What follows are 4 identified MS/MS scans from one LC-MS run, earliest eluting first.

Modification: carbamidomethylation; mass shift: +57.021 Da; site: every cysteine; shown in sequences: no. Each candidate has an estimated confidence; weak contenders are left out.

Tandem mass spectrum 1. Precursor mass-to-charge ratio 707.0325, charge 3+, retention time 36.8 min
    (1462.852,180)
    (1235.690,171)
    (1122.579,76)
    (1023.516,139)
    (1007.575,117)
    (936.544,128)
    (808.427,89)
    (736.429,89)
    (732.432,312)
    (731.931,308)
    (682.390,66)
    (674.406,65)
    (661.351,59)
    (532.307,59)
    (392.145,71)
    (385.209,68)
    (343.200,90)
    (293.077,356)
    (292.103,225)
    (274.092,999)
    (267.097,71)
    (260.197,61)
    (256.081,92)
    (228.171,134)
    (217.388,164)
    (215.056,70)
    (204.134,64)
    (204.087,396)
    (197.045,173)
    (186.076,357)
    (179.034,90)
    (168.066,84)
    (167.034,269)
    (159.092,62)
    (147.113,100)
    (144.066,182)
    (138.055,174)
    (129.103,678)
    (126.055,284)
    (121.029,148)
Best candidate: VKDLAT[Glycan:O-HexNAc1Hex1NeuAc1]VYVDVLK (prob. 0.90)
Fragment ions: ox NeuAc-H2O at 274.092; y1-H2O at 129.103; ox HexNAc at 204.087; ox HexNAc-H2O at 186.076; Y0++ isotope at 732.432; Y0++ at 731.931; ox NeuAc at 292.103; ox HexNAc fragment at 144.066; Y0 at 1462.852; ox HexNAc fragment at 138.055; y11 at 1235.690; b2 at 228.171; y8 at 936.544; y9 at 1007.575; y1 at 147.113; b3 at 343.200; y6 at 736.429; ox HexNAc-2H2O at 168.066; y12++ at 682.390; y2 at 260.197

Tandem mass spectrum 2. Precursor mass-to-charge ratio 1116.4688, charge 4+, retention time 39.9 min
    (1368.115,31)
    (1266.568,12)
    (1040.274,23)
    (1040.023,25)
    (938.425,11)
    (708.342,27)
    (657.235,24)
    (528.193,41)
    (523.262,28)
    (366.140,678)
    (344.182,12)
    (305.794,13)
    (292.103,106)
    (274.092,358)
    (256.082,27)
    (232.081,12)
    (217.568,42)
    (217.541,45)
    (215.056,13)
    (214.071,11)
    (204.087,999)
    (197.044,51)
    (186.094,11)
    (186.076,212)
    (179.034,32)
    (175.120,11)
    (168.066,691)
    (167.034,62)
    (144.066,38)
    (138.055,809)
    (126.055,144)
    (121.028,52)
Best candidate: TELFSSSCPGGIMLNETGQGYQR, glycosylated (about 1931 Da of glycan, composition uncertain) (prob. 0.90)
Fragment ions: ox HexNAc at 204.087; ox HexNAc fragment at 138.055; ox HexNAc-2H2O at 168.066; ox HexHexNAc at 366.140; ox HexNAc-H2O at 186.076; ox Hex2HexNAc at 528.193; ox HexNAc fragment at 144.066; Y1++ at 1368.115; y4 at 523.262; y6 at 708.342; b3 at 344.182; Y0++ at 1266.568; y8 at 938.425; y1 at 175.120

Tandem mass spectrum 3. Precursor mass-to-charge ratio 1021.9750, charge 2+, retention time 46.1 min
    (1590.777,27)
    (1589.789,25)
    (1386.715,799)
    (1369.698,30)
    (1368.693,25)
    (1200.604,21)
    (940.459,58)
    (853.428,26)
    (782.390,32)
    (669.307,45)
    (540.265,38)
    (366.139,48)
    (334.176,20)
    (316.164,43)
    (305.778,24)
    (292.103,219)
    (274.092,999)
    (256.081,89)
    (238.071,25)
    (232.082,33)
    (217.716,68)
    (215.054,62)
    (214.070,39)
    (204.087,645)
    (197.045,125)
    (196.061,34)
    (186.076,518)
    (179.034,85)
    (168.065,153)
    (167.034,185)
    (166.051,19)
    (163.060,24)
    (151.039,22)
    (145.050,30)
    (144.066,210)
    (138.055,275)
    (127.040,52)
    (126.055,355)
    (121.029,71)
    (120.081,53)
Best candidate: VSFLSALEEYTK, carrying O-linked sugar of composition HexNAc1Hex1NeuAc1 (+656.228 Da) at an undetermined site (prob. 0.90)
Fragment ions: ox NeuAc-H2O at 274.092; Y0 at 1386.715; ox HexNAc at 204.087; ox HexNAc-H2O at 186.076; ox HexNAc fragment at 138.055; ox NeuAc at 292.103; ox HexNAc fragment at 144.066; ox HexNAc-2H2O at 168.065; y8 at 940.459; Imm-F at 120.081; ox HexHexNAc at 366.139; y5 at 669.307; b3-H2O at 316.164; y4 at 540.265; y6 at 782.390; y7 at 853.428; Y1 at 1589.789; y10 at 1200.604; b3 at 334.176

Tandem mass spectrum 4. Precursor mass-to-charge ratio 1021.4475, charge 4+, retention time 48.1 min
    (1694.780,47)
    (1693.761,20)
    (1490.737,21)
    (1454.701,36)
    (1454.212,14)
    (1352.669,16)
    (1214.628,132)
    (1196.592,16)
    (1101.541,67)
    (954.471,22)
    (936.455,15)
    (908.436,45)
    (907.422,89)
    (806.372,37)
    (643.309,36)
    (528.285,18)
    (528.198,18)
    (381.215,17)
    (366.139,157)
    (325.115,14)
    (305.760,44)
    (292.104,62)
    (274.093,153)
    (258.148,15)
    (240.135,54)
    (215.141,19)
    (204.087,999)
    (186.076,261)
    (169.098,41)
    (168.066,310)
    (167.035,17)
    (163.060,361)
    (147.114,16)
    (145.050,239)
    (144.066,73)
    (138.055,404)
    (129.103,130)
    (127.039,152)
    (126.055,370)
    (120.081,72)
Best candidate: ELCTISHIFIPAMGNITYDFSFK plus an N-glycan near 1378 Da; its composition is open (prob. 0.90)
Fragment ions: ox HexNAc at 204.087; ox HexNAc fragment at 138.055; ox HexNAc-2H2O at 168.066; ox HexNAc-H2O at 186.076; ox HexHexNAc at 366.139; b10 at 1214.628; y1-H2O at 129.103; y7 at 907.422; ox HexNAc fragment at 144.066; Imm-F at 120.081; b9 at 1101.541; internal PA at 169.098; y6 at 806.372; Y1++ isotope at 1454.701; y5 at 643.309; b8 at 954.471; a2 at 215.141; y4 at 528.285; ox Hex2HexNAc at 528.198; y3 at 381.215; y1 at 147.114; Y0++ at 1352.669; b8-H2O at 936.455; Y1++ at 1454.212

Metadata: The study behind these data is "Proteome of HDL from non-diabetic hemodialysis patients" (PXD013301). In terms of species, the sample is from Homo sapiens. The study characterises the protein composition of HDL particles isolated from plasma of non-diabetic hemodialysis patients and compares it with HDL from healthy potential kidney donors. Label-free quantification identifies HDL proteins that are more or less abundant in hemodialysis patients. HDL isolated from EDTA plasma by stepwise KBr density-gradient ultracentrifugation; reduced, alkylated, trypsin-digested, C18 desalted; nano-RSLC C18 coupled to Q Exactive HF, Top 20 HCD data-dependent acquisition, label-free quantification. Sample details: material: HDL from plasma; clinical group: hemodialysis, non-diabetic. Proteolytic enzyme: trypsin.